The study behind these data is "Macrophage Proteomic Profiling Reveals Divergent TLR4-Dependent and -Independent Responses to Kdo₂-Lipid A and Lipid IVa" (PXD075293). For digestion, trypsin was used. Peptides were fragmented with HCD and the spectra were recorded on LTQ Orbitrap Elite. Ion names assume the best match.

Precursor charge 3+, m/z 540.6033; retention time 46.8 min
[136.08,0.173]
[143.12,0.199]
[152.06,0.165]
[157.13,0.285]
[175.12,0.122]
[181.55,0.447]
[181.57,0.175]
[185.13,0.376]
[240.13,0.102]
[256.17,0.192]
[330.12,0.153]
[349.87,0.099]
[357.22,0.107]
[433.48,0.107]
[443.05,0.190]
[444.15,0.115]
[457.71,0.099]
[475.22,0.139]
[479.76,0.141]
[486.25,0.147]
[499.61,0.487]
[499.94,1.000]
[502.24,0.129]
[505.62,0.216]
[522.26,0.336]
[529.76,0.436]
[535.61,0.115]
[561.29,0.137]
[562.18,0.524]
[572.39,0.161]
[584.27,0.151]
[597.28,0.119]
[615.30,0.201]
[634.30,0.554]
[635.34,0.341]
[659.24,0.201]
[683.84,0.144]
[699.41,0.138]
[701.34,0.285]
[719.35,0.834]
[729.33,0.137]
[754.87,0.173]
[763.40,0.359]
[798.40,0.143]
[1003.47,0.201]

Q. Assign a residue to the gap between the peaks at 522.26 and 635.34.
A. Gap of 113.08 observed, consistent with residue mass 113.08 for leucine or isoleucine (L/I).

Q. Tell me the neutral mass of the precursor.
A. The expression (m/z − 1.00728) × 3 evaluates to 1618.788 Da.

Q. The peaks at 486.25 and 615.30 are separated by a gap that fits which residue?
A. Here the gap is 129.05, a match for glutamate (E) with its residue mass of 129.04.

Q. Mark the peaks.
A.
- 763.40: y(7)+
- 635.34: y(5)+
- 522.26: y(4)+
- 701.34: a(6)+
- 615.30: b(5)+
- 486.25: b(4)+
- 729.33: b(6)+
- 597.28: b(5)-H2O+
- 357.22: b(3)+
- 457.71: b(8)++

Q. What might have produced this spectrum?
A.
1. KVEEENQGAIDM(+15.99)IK [99%]

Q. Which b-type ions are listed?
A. b3, b4, b5, b6 and b8.

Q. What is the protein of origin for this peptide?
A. Cytospin-B (Specc1, Q5SXY1), residues 496 to 509.

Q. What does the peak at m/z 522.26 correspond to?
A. m/z 522.26: y(4)+, the last 4 residues (DMIK), charge 1+.